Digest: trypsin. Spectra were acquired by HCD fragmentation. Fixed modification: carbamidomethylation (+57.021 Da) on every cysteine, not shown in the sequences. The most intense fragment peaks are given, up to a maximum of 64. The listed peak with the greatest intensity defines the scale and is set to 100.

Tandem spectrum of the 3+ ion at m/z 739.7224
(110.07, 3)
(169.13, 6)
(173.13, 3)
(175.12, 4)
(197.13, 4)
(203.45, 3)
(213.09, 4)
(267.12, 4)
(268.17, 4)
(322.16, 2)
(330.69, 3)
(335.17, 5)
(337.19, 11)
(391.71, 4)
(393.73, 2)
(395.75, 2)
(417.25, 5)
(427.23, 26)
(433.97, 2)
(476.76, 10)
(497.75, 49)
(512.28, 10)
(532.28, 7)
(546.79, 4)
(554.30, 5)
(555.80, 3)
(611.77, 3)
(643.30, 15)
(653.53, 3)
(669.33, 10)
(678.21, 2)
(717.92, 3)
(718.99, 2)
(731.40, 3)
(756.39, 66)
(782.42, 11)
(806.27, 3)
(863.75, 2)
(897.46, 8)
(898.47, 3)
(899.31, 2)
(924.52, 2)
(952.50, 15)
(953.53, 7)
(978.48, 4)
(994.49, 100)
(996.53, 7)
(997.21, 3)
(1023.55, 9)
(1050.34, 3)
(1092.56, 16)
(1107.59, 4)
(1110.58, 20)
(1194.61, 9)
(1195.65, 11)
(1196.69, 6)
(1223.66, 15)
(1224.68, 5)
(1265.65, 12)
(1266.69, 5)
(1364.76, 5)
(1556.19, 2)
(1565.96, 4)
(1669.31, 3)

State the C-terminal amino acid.
R, that is, arginine.

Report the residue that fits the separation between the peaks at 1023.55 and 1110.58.
Delta = 87.03; match: serine (S) (residue mass 87.03).

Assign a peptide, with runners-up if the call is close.
[Acetyl]-SRLEDIPVASLPDLHDIER - 99%

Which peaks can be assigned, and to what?
* 110.07 = imm H
* 169.13 = internal PV-CO
* 175.12 = y1
* 197.13 = internal PV
* 213.09 = internal PD
* 268.17 = internal PVA
* 322.16 = b5^2
* 335.17 = y5^2
* 391.71 = y6^2
* 417.25 = y3
* 427.23 = b7^2
* 476.76 = b8^2
* 497.75 = y8^2
* 512.28 = b9^2
* 532.28 = y4
* 546.79 = b10-H2O^2
* 554.30 = y9^2
* 643.30 = b5
* 669.33 = y5
* 731.40 = y13^2
* 756.39 = b6
* 782.42 = y6
* 897.46 = y7
* 952.50 = b8
* 994.49 = y8
* 1023.55 = b9
* 1092.56 = b10-H2O
* 1107.59 = y9
* 1110.58 = b10
* 1194.61 = y10
* 1223.66 = b11
* 1265.65 = y11

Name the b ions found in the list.
b5, b6, b7, b8, b9, b10 and b11.

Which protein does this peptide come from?
Thyroglobulin (TG, P01266), residues 1370 to 1388.